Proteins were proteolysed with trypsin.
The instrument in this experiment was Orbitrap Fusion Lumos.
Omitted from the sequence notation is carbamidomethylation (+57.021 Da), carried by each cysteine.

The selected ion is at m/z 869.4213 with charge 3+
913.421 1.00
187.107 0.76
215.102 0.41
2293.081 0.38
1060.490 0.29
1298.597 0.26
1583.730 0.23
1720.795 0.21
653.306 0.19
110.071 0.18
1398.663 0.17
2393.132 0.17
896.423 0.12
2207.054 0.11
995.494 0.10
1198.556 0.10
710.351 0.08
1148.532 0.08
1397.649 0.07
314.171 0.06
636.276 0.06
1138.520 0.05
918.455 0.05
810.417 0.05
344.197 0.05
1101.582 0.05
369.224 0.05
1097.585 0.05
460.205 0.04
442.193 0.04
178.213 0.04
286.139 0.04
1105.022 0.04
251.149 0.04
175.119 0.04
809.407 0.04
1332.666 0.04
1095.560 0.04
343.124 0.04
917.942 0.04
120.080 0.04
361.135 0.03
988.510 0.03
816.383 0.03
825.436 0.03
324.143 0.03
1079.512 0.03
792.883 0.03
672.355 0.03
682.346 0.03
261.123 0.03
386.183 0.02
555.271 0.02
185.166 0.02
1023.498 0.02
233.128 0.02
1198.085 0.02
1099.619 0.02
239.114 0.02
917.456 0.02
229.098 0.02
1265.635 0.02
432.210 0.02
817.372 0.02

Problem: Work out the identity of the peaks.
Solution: 175.119 = y1 +R | 653.306 = y5 | 913.421 = y7 +PY | 1060.490 = y8 +F | 1298.597 = y10 +TH | 1583.730 = y12 +WV | 1720.795 = y13 +H | 2293.081 = y19 | 215.102 = b2 +DV | 314.171 = b3 +V | 636.276 = y5-NH3 | 187.107 = a2 | 233.128 = int(PY-CO) | 239.114 = int(TH) | 251.149 = int(LH) | 261.123 = int(PY) | 324.143 = int(HW) | 361.135 = int(SGSE) | 386.183 = int(THF) | 110.071 = Imm-H | 120.080 = Imm-F

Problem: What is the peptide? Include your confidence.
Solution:
1) DVVSGSEVLHWVTHFPYPMYSR (99%)